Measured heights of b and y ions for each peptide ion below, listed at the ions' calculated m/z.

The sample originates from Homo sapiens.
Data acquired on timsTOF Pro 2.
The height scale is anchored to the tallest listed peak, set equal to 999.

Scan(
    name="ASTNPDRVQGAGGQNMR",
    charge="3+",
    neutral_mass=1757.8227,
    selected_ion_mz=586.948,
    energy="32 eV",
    masses=np.array([374.167,420.202,548.261,549.270,587.299,605.282,606.292,662.304,693.339,733.341,742.348,750.360,790.362,800.884,918.421,969.475,1017.489]),
    heights=np.array([272,204,184,260,36,384,204,244,999,196,236,272,348,328,328,80,96]),
    ion=["b4+","y3+","y4+","b11++","y11++","y5+","b13++","y6+","y13++","y7+","b7+","y14++","y8+","y15++","y9+","b9+","y10+"]
)

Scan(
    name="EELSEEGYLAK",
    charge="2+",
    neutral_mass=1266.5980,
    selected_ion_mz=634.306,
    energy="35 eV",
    masses=np.array([259.092,331.234,372.177,494.297,551.319,680.361,717.294,774.315,809.404,896.436,1009.520]),
    heights=np.array([609,869,398,650,707,999,788,520,544,901,983]),
    ion=["b2+","y3+","b3+","y4+","y5+","y6+","b6+","b7+","y7+","y8+","y9+"]
)

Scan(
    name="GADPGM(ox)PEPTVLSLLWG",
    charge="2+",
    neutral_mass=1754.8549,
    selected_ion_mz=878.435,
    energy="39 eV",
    masses=np.array([262.119,375.203,545.202,688.403,771.298,969.398,985.572,1068.467,1181.551,1268.583,1381.667,1494.751]),
    heights=np.array([514,571,814,143,542,599,714,999,657,699,128,771]),
    ion=["y2+","y3+","b6+","y6+","b8+","b10+","y9+","b11+","b12+","b13+","b14+","b15+"]
)

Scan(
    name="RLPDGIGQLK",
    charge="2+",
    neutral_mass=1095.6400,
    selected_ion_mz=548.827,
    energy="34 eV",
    masses=np.array([445.277,482.272,539.294,558.361,615.382,652.378,709.399,827.462,837.458,950.542]),
    heights=np.array([770,812,759,208,375,999,458,603,749,677]),
    ion=["y4+","b4+","b5+","y5+","y6+","b6+","b7+","y8+","b8+","b9+"]
)

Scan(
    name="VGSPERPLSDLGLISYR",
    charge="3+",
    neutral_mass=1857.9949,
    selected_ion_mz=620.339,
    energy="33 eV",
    masses=np.array([425.214,538.298,576.306,626.326,651.382,695.396,708.404,808.444,821.488,851.960,880.471,1023.547,1038.521,1136.631,1208.627,1233.684,1321.711]),
    heights=np.array([648,488,633,694,526,694,999,496,343,374,458,618,328,397,84,397,84]),
    ion=["y3+","y4+","b11++","b6+","y5+","y12++","y6+","y14++","y7+","y15++","y16++","y9+","b10+","y10+","b12+","y11+","b13+"]
)

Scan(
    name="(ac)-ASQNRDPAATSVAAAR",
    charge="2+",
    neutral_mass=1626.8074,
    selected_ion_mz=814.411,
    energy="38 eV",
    masses=np.array([574.331,599.290,675.378,714.317,817.453,882.406,914.505,1141.523]),
    heights=np.array([655,528,562,344,655,609,999,115]),
    ion=["y6+","b5+","y7+","b6+","y9+","b8+","y10+","b11+"]
)

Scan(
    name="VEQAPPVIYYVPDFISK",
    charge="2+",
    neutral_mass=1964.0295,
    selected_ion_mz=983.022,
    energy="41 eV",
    masses=np.array([357.177,428.214,494.297,525.267,622.320,706.377,721.388,805.445,968.509,1131.572,1259.667]),
    heights=np.array([361,731,934,620,574,416,999,971,555,518,185]),
    ion=["b3+","b4+","y4+","b5+","b6+","y6+","b7+","y7+","y8+","y9+","b11+"]
)

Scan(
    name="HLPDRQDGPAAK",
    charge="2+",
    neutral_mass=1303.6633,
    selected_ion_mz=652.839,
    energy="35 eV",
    masses=np.array([251.150,443.261,619.331,842.448,862.417,919.438,1054.528,1087.528,1167.612]),
    heights=np.array([999,793,350,340,876,494,659,453,773]),
    ion=["b2+","y5+","b5+","y8+","b7+","b8+","y10+","b10+","y11+"]
)